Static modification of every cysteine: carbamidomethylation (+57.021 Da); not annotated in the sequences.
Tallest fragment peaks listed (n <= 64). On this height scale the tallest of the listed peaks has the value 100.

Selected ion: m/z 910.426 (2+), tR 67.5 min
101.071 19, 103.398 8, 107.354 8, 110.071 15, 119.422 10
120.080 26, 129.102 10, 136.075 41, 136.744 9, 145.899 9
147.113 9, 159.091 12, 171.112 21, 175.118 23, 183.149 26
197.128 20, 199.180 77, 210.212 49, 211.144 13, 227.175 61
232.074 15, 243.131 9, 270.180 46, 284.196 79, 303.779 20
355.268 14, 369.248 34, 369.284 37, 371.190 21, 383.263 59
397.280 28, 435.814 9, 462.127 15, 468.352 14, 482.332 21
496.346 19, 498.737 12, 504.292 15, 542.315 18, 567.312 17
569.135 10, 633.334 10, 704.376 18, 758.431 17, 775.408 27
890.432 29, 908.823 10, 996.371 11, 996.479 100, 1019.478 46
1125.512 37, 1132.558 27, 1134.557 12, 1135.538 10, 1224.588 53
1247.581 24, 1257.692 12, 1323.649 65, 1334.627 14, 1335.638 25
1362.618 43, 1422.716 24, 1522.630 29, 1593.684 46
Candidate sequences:
  IIACDDLEDAAEMVVR, 99%
Calculated monoisotopic mass: 1818.8492 Da
Explained intensity: 29%
Order taken from the database: M13-V15
Peak identities:
101.071 19 "?", 103.398 8 "?", 107.354 8 "?", 110.071 15 "?", 119.422 10 "?"
120.080 26 "?", 129.102 10 "?", 136.075 41 "?", 136.744 9 "?", 145.899 9 "?"
147.113 9 "?", 159.091 12 "?", 171.112 21 "?", 175.118 23 "y1", 183.149 26 "?"
197.128 20 "?", 199.180 77 "a2", 210.212 49 "?", 211.144 13 "?", 227.175 61 "b2"
232.074 15 "?", 243.131 9 "?", 270.180 46 "?", 284.196 79 "?", 303.779 20 "?"
355.268 14 "?", 369.248 34 "?", 369.284 37 "?", 371.190 21 "?", 383.263 59 "?"
397.280 28 "?", 435.814 9 "?", 462.127 15 "internal ACDD", 468.352 14 "?", 482.332 21 "?"
496.346 19 "?", 498.737 12 "?", 504.292 15 "y4", 542.315 18 "?", 567.312 17 "?"
569.135 10 "?", 633.334 10 "y5", 704.376 18 "y6", 758.431 17 "?", 775.408 27 "y7"
890.432 29 "y8", 908.823 10 "?", 996.371 11 "?", 996.479 100 "?", 1019.478 46 "y9"
1125.512 37 "?", 1132.558 27 "y10", 1134.557 12 "?", 1135.538 10 "?", 1224.588 53 "?"
1247.581 24 "y11", 1257.692 12 "?", 1323.649 65 "?", 1334.627 14 "?", 1335.638 25 "?"
1362.618 43 "y12", 1422.716 24 "?", 1522.630 29 "y13", 1593.684 46 "y14"

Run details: The sample was obtained from Actinia fragacea. Sample conditions: extract: SDT buffer protein extract, trypsin digest. Proteins were proteolysed with trypsin. Recorded with HCD fragmentation (instrument: Q Exactive HF).